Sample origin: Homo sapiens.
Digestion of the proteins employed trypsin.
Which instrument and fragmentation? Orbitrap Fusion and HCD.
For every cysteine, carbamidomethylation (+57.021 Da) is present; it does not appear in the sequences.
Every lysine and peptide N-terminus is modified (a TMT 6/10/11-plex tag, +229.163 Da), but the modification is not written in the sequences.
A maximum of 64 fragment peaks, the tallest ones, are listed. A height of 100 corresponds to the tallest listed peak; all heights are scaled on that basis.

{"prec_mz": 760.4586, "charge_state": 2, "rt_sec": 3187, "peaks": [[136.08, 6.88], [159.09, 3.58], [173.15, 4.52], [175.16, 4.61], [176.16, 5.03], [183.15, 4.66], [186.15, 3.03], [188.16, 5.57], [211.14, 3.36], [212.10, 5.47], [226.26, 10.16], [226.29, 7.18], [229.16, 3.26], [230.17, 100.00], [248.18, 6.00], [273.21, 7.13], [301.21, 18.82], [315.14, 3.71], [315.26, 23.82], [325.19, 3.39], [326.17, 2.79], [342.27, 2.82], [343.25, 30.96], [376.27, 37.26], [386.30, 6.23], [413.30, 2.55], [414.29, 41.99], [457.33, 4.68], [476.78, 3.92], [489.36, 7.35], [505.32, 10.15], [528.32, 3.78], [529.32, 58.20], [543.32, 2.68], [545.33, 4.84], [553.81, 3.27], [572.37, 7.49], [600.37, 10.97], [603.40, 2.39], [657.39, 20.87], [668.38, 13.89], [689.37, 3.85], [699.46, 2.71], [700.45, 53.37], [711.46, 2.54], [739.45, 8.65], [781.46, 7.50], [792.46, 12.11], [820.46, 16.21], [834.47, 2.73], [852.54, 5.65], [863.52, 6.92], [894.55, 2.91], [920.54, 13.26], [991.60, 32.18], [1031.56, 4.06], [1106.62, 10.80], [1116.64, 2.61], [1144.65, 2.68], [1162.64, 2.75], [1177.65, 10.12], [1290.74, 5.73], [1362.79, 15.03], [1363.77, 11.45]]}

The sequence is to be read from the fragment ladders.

A precursor at m/z 760.4586 with charge 2+ means a neutral mass of 1518.903 Da.

y fragments, read from the C-terminus, starting with one water and one proton (19.018):
y1 376.27: +357.25 = K(+229.16)
y2 505.32: +129.05 = E
y3 668.38: +163.06 = Y
y4 781.46: +113.08 = L/I
y5 894.55: +113.09 = L/I
y6 991.60: +97.05 = P
y7 1106.62: +115.02 = D
Gap from the last y ion to MH+: 413.29 = maybe A + L/I, after taking off the terminal +229.16; order not shown

b series read N-terminus first; origin at a proton (1.007):
b1 301.21: +300.20 = A with the terminal +229.16
b2 414.29: +113.08 = L/I
b3 529.32: +115.03 = D
b5 739.45: +210.13 = maybe L/I + P; order not shown
b6 852.54: +113.09 = L/I
b8 1144.65: +292.11 = maybe E + Y; order not shown
Whole peptide (MH+, less water) minus the last b ion: 357.25 = K(+229.16)

The matched peptide reads ALDPLLYEK and has a calculated mass of 1518.906 Da. The mass differences alone cannot distinguish L from I.

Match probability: 99%
Annotation:
136.08	Imm-Y
230.17	tag ion
273.21	a1+
301.21	b1+
326.17	internal LDP
376.27	y1+
386.30	a2+
414.29	b2+
505.32	y2+
529.32	b3+
553.81	y7++
668.38	y3+
739.45	b5+
781.46	y4+
852.54	b6+
894.55	y5+
991.60	y6+
1106.62	y7+
1116.64	a8+
1144.65	b8+